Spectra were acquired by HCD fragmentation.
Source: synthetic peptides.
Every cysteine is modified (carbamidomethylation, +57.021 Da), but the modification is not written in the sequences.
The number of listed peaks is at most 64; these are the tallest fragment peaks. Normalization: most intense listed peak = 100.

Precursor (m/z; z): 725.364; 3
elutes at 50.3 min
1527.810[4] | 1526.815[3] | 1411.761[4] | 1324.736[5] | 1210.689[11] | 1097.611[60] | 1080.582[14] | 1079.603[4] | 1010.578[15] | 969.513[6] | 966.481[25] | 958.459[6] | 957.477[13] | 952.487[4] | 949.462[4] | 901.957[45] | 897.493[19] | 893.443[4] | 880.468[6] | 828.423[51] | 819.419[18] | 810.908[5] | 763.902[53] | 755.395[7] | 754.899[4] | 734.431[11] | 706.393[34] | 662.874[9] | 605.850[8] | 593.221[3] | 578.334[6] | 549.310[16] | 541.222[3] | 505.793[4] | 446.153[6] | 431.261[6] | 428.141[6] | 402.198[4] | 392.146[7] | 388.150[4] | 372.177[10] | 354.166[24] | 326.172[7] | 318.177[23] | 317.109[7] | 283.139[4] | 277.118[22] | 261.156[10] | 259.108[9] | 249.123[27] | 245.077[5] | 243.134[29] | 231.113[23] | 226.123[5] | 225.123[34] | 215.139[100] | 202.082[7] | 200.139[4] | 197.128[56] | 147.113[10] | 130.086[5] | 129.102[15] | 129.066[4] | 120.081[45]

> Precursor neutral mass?
A neutral mass of 2173.070 Da follows from (m/z − 1.00728) × 3.

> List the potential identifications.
{"ELEFEDSNISLYRFLGNK": "99%"}

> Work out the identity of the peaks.
215.14: a2
1097.61: y9
763.90: y13++
828.42: y14++
120.08: imm(F)
901.96: y15++
706.39: y12++
225.12: b2-H2O
243.13: b2
249.12: internal EF-CO
966.48: y16++
354.17: b3-H2O
318.18: y3
277.12: internal EF
897.49: y7
819.42: y14-H2O++
549.31: y9++
129.10: y1-H2O
1010.58: y8
1080.58: y9-NH3
957.48: b16++
1210.69: y10
734.43: y6
261.16: y2
372.18: b3
147.11: y1
662.87: y11++
259.11: internal EF-H2O
605.85: y10++
202.08: internal SN
755.40: y13-NH3++
392.15: internal FED
317.11: internal DSN
431.26: y4
578.33: y5
446.15: internal EDSN
880.47: y7-NH3
130.09: y1-NH3
1324.74: y11
245.08: internal ED
505.79: y8++
1079.60: y9-H2O
1411.76: y12
754.90: y13-H2O++
893.44: y15-NH3++
402.20: internal SNIS

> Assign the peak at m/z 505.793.
m/z 505.793 is assigned as y8++, that is, the last 8 residues (LYRFLGNK), charge 2+.

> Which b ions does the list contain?
b2, b3 and b16.

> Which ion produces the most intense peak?
Peak at m/z 215.139, assigned a2: the first 2 residues (EL), charge 1+, minus CO.

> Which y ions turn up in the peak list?
y1, y2, y3, y4, y5, y6, y7, y8, y9, y10, y11, y12, y13, y14, y15 and y16.